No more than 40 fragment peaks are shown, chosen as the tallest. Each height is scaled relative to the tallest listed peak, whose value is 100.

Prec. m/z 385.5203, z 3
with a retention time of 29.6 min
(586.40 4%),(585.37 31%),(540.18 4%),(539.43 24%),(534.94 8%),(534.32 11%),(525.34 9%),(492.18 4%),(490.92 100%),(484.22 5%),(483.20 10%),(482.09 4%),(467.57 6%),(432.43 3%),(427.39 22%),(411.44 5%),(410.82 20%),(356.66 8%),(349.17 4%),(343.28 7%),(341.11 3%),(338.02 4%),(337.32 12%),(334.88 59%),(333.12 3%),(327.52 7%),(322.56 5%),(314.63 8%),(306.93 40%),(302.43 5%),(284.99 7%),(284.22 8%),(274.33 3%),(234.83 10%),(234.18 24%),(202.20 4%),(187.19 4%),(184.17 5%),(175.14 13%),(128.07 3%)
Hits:
1. SSC[+57.0215]FGGRIDR	0.99
PTMs: carbamidomethylation on C3
Mass error: +8.0 ppm
Bonds covered: 4 of 9
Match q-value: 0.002
Protein's organism: Mus musculus
Assignments: 175.14 (y1 or b2) | 306.93 (a3) | 334.88 (b3) | 337.32 (y6 2+) | 410.82 (y7 2+) | 490.92 (y8 2+ or b9 2+) | 525.34 (y9-H2O 2+) | 534.32 (y9 2+) | 539.43 (b5)

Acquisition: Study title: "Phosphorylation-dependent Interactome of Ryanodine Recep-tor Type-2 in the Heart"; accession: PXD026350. The sample is from Mus musculus. The study maps proteins that bind the cardiac ryanodine receptor RyR2 in mouse ventricles and asks how phosphorylation at serine 2814 changes these interactions. Wild-type ventricular lysates were pulled down with anti-RyR2 antibody, IgG isotype control or beads only. Parallel anti-RyR2 pull-downs were done from wild-type, S2814A (non-phosphorylatable) and S2814D (phosphomimetic) knock-in mice. Ventricular lysates immunoprecipitated (anti-RyR2, IgG or beads only) on Protein G agarose, SDS-PAGE, lanes cut into 10 slices, in-gel digestion; nanoLC-MS/MS on LTQ Orbitrap Discovery; MaxQuant LFQ and Proteome Discoverer PSM counts. Sample details: material: heart ventricle lysate. Digested with trypsin. Fragmentation: CID; instrument: LTQ Orbitrap Discovery. Fragment masses are of low resolution, good to about 0.5 m/z.